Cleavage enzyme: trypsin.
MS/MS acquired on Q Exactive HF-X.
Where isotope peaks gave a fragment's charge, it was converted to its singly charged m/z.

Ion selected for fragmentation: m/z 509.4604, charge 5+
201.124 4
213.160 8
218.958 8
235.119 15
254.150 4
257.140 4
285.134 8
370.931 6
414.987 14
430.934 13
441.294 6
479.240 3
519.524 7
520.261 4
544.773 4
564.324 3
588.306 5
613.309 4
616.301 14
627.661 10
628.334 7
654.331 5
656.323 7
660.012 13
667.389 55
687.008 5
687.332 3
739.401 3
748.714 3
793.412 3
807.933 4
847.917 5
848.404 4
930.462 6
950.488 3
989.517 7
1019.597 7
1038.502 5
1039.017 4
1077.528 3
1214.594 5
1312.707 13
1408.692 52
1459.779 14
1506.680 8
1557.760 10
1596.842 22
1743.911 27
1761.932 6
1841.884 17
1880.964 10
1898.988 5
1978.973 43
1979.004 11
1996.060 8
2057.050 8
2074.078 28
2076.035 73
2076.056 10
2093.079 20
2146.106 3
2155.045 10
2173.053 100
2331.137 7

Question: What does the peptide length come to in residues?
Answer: A total of 21 residues.

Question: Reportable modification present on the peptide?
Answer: Yes, the peptide has a heavy SILAC label on R15, phosphorylation on T16 and a heavy SILAC label on R21.

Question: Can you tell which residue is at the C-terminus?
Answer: That is arginine (R).

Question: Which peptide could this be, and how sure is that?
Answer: VLSAPPHFHFGQTNR(+6)T(ph)PEFLR(+6)
Match confidence: 0.98

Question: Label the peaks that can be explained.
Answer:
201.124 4 LS internal
213.160 8 b2
218.958 8 ?
235.119 15 PH internal
254.150 4 ?
257.140 4 HF-CO internal
285.134 8 HF internal
370.931 6 ?
414.987 14 ?
430.934 13 ?
441.294 6 y3
479.240 3 PPHF internal
519.524 7 ?
520.261 4 ?
544.773 4 ?
564.324 3 y9-H3PO4 2+
588.306 5 ?
613.309 4 y9 2+
616.301 14 PPHFH internal
627.661 10 ?
628.334 7 ?
654.331 5 ?
656.323 7 ?
660.012 13 ?
667.389 55 y5
687.008 5 ?
687.332 3 ?
739.401 3 ?
748.714 3 y18 3+
793.412 3 ?
807.933 4 ?
847.917 5 y13 2+
848.404 4 y6
930.462 6 ?
950.488 3 ?
989.517 7 y16-H3PO4 2+
1019.597 7 ?
1038.502 5 y16 2+
1039.017 4 ?
1077.528 3 ?
1214.594 5 ?
1312.707 13 y11-H3PO4
1408.692 52 ?
1459.779 14 y12-H3PO4
1506.680 8 ?
1557.760 10 y12
1596.842 22 y13-H3PO4
1743.911 27 y14-H3PO4
1761.932 6 ?
1841.884 17 y14
1880.964 10 y15-H3PO4
1898.988 5 ?
1978.973 43 y15
1979.004 11 ?
1996.060 8 ?
2057.050 8 ?
2074.078 28 ?
2076.035 73 y16
2076.056 10 ?
2093.079 20 ?
2146.106 3 y18-H3PO4
2155.045 10 y17-H2O
2173.053 100 y17
2331.137 7 y19

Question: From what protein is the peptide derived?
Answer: Elongation factor 1-gamma (EEF1G, P26641), residues 31 to 51.